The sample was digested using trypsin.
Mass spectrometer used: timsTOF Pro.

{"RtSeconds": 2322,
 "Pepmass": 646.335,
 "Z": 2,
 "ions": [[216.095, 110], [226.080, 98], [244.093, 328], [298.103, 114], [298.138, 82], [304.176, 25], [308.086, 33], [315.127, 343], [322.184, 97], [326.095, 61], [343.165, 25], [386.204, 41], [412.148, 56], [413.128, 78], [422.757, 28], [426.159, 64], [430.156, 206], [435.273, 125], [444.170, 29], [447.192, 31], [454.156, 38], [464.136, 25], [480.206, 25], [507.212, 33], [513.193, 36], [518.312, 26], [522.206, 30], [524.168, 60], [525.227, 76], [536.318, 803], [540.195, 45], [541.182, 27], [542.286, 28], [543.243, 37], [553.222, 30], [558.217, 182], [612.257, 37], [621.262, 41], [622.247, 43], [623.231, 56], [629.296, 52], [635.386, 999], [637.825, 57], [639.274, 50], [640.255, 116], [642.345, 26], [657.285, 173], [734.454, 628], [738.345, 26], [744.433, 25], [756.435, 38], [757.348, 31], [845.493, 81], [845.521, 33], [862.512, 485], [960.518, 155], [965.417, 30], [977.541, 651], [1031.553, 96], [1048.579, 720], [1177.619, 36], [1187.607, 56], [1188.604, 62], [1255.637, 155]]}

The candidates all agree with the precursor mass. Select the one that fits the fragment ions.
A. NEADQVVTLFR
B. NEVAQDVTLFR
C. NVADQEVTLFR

NEADQVVTLFR (A). Series b and y, matched ions: 14 for A, 9 for B and 6 for C.

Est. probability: 0.99
Matched peaks:
ion	m/z
a2	216.095
b2-H2O	226.080
b2	244.093
b3-NH3	298.103
y2-H2O	304.176
b3	315.127
y2	322.184
b4-H2O	412.148
b4-NH3	413.128
y7-H2O^2+	422.757
b4	430.156
y3	435.273
int. EADQ	444.170
y4-H2O	518.312
y4	536.318
b5-NH3	541.182
b5	558.217
y5	635.386
p-NH3^2+	637.825
b6-H2O	639.274
b6-NH3	640.255
b6	657.285
y6	734.454
b7-H2O	738.345
y7-NH3	845.493
y7	862.512
y8-NH3	960.518
y8	977.541
y9-NH3	1031.553
y9	1048.579
y10	1177.619